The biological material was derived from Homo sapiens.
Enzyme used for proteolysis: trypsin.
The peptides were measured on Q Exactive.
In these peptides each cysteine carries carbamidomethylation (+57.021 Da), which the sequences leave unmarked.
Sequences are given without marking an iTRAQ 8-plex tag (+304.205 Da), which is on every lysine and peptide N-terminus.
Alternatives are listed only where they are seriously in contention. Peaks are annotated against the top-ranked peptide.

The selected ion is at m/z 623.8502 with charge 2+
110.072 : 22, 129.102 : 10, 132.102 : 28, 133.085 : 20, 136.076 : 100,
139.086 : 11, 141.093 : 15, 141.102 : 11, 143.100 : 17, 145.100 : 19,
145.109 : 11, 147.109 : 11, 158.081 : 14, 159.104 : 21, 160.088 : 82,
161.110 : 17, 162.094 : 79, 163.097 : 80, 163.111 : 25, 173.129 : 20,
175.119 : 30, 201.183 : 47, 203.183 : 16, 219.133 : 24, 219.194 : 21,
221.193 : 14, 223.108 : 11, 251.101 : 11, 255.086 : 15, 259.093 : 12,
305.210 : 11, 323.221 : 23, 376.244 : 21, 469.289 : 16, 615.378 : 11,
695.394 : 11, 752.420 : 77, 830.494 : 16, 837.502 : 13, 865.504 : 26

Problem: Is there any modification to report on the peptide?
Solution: No modifications to list.

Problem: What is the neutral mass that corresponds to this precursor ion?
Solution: Neutral mass = 2 × (m/z − 1.00728) = 1245.686 Da.

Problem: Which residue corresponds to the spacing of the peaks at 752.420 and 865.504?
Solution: Taking the difference yields 113.084, in agreement with leucine or isoleucine (L/I), residue mass 113.084.

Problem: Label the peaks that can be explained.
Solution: y1+ +L at 132.102, y2+ +S at 219.133, b1+ +A at 376.244, b4+ +TFA at 695.394, b5+ +G at 752.420, b6+ +L at 865.504, Imm-Y at 136.076, intact tag at 305.210

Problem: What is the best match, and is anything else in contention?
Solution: ATFAGLYSL
ID confidence: 0.99